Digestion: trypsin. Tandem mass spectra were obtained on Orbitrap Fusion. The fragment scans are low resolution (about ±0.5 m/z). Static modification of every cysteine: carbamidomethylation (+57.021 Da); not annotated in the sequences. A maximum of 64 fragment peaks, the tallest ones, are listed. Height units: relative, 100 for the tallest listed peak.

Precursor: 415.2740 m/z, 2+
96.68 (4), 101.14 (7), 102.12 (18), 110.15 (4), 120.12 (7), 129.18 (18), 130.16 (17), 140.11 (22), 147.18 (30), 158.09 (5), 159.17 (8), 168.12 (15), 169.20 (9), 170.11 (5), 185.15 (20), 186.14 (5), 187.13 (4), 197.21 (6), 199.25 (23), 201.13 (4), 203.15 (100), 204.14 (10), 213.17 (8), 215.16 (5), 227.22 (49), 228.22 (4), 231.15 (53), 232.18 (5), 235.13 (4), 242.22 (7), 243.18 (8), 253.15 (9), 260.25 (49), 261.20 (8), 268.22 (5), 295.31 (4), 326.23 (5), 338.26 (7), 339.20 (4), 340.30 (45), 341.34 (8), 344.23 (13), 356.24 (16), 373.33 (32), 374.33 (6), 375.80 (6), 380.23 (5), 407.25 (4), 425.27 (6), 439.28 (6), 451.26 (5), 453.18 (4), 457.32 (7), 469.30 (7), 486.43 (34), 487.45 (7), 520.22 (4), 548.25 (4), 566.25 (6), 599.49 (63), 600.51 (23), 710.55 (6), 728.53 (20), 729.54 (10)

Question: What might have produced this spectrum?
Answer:
#1 TEILLIK, secure, 99%

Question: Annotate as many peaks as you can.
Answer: 129.18 (y1-H2O), 147.18 (y1), 203.15 (a2), 213.17 (b2-H2O), 231.15 (b2), 242.22 (y2-H2O), 243.18 (y2-NH3), 260.25 (y2), 326.23 (b3-H2O), 344.23 (b3), 373.33 (y3), 374.33 (y3 isotope), 439.28 (b4-H2O), 457.32 (b4), 486.43 (y4), 487.45 (y4 isotope), 599.49 (y5), 600.51 (y5 isotope), 710.55 (y6-H2O), 728.53 (y6), 729.54 (y6 isotope)

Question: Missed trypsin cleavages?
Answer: There are none.

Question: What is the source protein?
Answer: Uncharacterized protein (Nmar_1480, A9A4S2), residues 66 to 72.

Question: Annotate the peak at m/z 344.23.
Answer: m/z 344.23 = b3; the first 3 residues (TEI), charge 1+.